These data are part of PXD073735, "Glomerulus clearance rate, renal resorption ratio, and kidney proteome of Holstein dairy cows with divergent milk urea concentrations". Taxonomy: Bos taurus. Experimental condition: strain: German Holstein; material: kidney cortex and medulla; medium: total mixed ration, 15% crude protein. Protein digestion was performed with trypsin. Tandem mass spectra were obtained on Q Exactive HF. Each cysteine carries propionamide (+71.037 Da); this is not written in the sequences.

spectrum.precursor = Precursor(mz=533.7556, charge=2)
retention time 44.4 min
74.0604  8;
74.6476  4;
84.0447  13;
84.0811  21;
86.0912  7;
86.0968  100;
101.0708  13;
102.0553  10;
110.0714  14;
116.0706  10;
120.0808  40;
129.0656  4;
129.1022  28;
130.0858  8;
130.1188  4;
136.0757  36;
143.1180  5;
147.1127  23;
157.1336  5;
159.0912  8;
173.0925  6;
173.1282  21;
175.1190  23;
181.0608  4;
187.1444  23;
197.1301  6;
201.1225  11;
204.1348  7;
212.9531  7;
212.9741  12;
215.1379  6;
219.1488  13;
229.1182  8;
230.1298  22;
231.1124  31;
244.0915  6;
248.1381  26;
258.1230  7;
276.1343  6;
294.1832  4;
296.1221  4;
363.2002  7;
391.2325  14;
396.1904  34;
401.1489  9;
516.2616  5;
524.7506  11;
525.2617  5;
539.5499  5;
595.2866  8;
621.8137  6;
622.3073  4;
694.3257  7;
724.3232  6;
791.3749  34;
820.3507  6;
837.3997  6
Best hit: QFPCEPFK - 99%
Mods: only the fixed ones; Molecular formula: C50H71N11O13S; Calculated mass: 1065.4954 Da; Precursor mass error: +1.2 ppm; Bonds covered: 5 of 7; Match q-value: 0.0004; Neutral mass: 1065.497 Da; Stretches of unproven order: Q1-F2, C4-E5
Fragment matches:
84.0447	immonium E-H2O
84.0811	immonium K-NH3
101.0708	a1
102.0553	immonium E
120.0808	immonium F
129.1022	y1-H2O
130.0858	y1-NH3
147.1127	y1
248.1381	a2
258.1230	b2-H2O
276.1343	b2
294.1832	y2
391.2325	y3
396.1904	y6(2+)
401.1489	int PCE
524.7506	precursor-H2O(2+)
694.3257	y5
791.3749	y6